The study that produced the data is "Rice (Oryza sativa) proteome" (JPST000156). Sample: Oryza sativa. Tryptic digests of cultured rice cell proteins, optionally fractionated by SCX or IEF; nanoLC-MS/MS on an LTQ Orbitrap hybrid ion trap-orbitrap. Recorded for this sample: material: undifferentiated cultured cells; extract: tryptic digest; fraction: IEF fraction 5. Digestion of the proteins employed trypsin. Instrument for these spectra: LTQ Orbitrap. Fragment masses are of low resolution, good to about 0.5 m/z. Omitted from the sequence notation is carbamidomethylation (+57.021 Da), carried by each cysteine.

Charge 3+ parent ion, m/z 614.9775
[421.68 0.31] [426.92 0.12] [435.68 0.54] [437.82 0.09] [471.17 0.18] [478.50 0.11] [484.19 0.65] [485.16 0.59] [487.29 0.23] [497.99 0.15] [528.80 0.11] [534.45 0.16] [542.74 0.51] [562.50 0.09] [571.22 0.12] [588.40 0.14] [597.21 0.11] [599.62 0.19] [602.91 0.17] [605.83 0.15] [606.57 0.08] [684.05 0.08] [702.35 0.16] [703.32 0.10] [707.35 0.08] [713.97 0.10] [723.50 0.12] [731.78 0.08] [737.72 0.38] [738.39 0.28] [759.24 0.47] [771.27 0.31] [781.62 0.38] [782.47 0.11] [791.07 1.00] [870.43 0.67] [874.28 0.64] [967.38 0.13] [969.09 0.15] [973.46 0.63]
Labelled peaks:
- 435.68: b8++
- 437.82: y8++
- 487.29: y9++
- 497.99: y4
- 542.74: b10++
- 571.22: b11++
- 599.62: b12++
- 702.35: y6
- 759.24: y7
- 771.27: b7
- 791.07: y15++
- 870.43: b8
- 874.28: y8
- 973.46: y9
Sequence: YVSGHNLVVDGGFTSYK
How sure: very high, 99%
Formula: C84H123N21O26
Monoisotopic mass: 1841.8948 Da
Order taken from the database: Y1-V2, S3-L7, T14-K17